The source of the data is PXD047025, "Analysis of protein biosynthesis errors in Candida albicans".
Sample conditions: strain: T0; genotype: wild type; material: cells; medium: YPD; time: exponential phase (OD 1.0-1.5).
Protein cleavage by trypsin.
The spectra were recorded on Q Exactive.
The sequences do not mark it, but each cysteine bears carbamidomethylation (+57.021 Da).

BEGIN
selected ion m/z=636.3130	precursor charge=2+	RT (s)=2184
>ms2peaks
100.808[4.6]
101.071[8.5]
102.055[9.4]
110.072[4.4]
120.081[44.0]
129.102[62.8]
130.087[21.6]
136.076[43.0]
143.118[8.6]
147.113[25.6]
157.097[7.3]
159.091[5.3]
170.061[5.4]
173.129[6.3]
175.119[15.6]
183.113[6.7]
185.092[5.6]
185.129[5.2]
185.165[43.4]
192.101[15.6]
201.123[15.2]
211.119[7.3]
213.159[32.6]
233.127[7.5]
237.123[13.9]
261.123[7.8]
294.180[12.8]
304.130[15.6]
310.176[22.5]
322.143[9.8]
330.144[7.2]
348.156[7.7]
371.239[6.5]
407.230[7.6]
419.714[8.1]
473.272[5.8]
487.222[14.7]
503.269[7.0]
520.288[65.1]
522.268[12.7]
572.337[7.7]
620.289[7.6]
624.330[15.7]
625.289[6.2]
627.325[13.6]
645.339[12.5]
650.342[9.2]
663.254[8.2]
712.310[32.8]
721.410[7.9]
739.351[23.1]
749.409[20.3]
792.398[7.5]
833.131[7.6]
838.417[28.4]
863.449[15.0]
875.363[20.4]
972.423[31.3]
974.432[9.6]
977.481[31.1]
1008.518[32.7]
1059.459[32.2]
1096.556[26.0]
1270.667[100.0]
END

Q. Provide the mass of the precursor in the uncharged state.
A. Using (m/z − 1.00728) × 2, the mass is 1270.611 Da.

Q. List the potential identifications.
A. VLSPYSAEDYK [99%]

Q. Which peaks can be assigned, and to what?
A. y1 = 147.113; y2 = 310.176; y5 = 625.289; y6 = 712.310; y7 = 875.363; y8 = 972.423; y9 = 1059.459; b2 = 213.159; y1-18 = 129.102; y1-17 = 130.087; a2 = 185.165; internal SPY-18 = 330.144; internal SPY = 348.156; imm. E = 102.055; imm. Y = 136.076
Another precursor seems to contribute: ARQFFVGGNFK/2 at m/z 635.84, with y2 = 294.180; b4 = 503.269; y5 = 522.268; b5 = 650.342; b6 = 749.409; b8 = 863.449